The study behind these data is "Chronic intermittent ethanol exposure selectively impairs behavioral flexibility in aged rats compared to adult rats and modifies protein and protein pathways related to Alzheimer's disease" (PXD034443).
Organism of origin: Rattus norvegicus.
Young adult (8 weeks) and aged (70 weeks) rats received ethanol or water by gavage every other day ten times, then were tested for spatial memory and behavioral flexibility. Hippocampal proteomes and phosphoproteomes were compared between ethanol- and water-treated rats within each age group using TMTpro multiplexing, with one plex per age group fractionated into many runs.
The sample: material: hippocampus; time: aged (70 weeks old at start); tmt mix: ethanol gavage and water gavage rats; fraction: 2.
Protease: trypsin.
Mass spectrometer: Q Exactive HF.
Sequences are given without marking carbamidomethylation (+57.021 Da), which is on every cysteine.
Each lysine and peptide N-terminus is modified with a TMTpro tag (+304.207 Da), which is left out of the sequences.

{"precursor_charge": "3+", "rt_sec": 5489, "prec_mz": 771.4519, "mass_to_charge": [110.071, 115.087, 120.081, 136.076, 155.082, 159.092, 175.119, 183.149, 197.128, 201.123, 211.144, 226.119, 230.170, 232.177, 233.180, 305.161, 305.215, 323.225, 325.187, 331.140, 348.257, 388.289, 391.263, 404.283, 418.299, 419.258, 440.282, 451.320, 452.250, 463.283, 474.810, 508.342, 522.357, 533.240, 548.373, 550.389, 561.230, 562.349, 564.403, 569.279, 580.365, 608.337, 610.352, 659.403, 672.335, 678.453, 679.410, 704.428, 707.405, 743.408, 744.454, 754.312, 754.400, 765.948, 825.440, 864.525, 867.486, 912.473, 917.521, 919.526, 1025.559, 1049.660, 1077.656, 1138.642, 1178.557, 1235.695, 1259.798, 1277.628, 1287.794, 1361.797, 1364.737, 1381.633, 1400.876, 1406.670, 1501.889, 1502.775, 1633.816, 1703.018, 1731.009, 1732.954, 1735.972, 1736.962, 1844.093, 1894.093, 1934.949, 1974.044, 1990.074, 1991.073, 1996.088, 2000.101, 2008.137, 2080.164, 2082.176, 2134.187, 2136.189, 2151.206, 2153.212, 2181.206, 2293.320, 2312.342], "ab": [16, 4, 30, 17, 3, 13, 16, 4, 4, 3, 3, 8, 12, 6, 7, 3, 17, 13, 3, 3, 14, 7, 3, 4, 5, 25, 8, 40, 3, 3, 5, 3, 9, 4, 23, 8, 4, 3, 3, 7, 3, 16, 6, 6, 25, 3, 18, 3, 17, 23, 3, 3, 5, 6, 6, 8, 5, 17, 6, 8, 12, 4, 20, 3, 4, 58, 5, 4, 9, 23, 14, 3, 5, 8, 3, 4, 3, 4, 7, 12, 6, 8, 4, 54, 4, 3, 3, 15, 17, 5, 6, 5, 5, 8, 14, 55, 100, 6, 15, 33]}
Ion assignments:
m/z 175.119: y1
m/z 825.440: y6
m/z 912.473: y7
m/z 1025.559: y8
m/z 1138.642: y9
m/z 1235.695: y10
m/z 1364.737: y11
m/z 1894.093: y13
m/z 419.258: b1
m/z 474.810: b3 2+
m/z 1077.656: b4
m/z 1287.794: b6
m/z 1400.876: b7
m/z 744.454: b8 2+
m/z 1731.009: b10
m/z 1844.093: b11
m/z 305.161: y2-NH3
m/z 391.263: a1
m/z 1049.660: a4
m/z 1259.798: a6
m/z 1703.018: a10
m/z 2312.342: p
m/z 331.140: int(SGW)
m/z 659.403: int(PKE)
m/z 120.081: imm(F)
m/z 159.092: imm(W)
m/z 305.215: intact tag
Rank 1: NPKEPLISGWLFFR
ID confidence: 99%
Backbone bonds with an ion: 10 of 13 | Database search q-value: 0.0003 | Observed mass: 2311.334 Da